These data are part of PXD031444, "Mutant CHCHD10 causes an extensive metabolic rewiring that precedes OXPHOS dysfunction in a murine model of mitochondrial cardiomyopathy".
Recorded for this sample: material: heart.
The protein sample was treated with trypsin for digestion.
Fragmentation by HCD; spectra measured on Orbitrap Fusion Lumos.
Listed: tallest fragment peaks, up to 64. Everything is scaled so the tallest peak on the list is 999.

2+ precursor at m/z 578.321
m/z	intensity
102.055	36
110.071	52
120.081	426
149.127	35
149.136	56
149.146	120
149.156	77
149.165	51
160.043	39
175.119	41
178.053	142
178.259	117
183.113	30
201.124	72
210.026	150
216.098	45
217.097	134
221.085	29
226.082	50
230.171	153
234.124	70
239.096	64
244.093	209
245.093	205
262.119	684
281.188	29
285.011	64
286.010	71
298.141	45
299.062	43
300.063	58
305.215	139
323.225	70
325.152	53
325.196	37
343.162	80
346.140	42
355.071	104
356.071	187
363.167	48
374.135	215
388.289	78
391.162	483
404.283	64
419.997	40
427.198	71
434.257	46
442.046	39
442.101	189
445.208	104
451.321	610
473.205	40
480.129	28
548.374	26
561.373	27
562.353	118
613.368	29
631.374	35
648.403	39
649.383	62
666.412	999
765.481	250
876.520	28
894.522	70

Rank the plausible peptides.
1. FNEVSQK[TMTpro] [probable, 90%]

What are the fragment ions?
imm E 102.055
imm F 120.081
internal SQ 216.098
internal NE-H2O 226.082
a2 234.124
internal NE 244.093
b2-NH3 245.093
b2 262.119
tag ion 305.215
internal NEV-H2O 325.152
internal NEV 343.162
a3 363.167
b3-NH3 374.135
b3 391.162
y1 451.321
b4-NH3 473.205
y2-H2O 561.373
y2-NH3 562.353
y3-H2O 648.403
y3-NH3 649.383
y3 666.412
y4 765.481
y5-H2O 876.520
y5 894.522

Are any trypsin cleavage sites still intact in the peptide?
Zero missed sites.

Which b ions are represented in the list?
b2 and b3.